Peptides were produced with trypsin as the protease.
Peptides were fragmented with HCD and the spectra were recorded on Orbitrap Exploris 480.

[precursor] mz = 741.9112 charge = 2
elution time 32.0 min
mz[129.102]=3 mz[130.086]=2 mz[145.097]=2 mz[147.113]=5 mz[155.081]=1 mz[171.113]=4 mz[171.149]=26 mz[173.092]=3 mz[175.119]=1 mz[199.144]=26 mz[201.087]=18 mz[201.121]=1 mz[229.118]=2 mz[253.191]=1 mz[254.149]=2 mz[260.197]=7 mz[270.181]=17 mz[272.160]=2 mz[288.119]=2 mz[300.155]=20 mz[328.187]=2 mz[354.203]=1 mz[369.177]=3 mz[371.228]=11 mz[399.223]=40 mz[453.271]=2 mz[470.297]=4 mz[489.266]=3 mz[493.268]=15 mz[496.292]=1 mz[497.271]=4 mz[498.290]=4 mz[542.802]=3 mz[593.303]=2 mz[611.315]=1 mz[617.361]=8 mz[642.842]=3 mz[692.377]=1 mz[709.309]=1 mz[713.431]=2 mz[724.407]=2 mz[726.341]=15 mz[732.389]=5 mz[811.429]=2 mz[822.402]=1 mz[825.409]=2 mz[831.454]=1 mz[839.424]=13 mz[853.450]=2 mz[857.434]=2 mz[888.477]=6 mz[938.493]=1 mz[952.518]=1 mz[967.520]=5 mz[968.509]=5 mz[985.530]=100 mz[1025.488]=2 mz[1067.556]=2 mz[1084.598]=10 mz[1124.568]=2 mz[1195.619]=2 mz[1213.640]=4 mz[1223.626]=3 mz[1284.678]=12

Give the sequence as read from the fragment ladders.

Taking the precursor at m/z 741.9112 with its charge of 2+, we get a neutral mass of 1481.808 Da.

For the y series, read from the C-terminus and start from water plus a proton (19.018):
y1 147.113: +128.095 = K
y2 260.197: +113.084 = L/I
y4 489.266: +229.069 = possibly D + N (order not shown)
y5 617.361: +128.095 = K
y6 732.389: +115.028 = D
y7 831.454: +99.065 = V
y8 888.477: +57.023 = G
y9 985.530: +97.053 = P
y10 1084.598: +99.068 = V
y11 1213.640: +129.042 = E
y12 1284.678: +71.038 = A
MH+ - last y ion: 198.14 = a mass that would fit V + V

b series, reading in from the N-terminus, initial value a proton (1.007):
b2 199.144: +198.137 = a mass that would fit V + V
b3 270.181: +71.037 = A
b4 399.223: +129.042 = E
b5 498.290: +99.067 = V
b? 1223.626: +725.336 = an open gap
Going from the last b ion to the whole peptide (MH+ minus water): 241.18 = possibly K + L/I (order not shown)

Putting the steps together: [198.137]AEVPGVDK[229.069]LK. This is not a full sequence. I and L are not distinguished.

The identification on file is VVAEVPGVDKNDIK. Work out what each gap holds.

198.137: VV, 198.137 by calculation
229.069: ND, 229.070 by calculation
Total: 1481.809 Da calculated, 1481.808 Da from the precursor.

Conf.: 0.99
Assigned peaks: 129.102 [y1-H2O], 130.086 [y1-NH3], 147.113 [y1], 155.081 [PG internal], 171.113 [VA internal], 171.149 [a2], 173.092 [AE-CO internal], 199.144 [b2], 201.087 [AE internal], 201.121 [EV-CO internal], 229.118 [EV internal], 254.149 [VPG internal], 260.197 [y2], 270.181 [b3], 300.155 [VAE internal], 369.177 [PGVD internal], 371.228 [a4], 399.223 [b4], 470.297 [a5], 489.266 [y4], 493.268 [y9²⁺], 497.271 [PGVDK internal], 498.290 [b5], 542.802 [y10²⁺], 611.315 [PGVDKN internal], 617.361 [y5], 642.842 [y12²⁺], 692.377 [y13²⁺], 732.389 [y6], 831.454 [y7], 888.477 [y8], 967.520 [y9-H2O], 968.509 [y9-NH3], 985.530 [y9], 1084.598 [y10], 1213.640 [y11], 1223.626 [b12], 1284.678 [y12]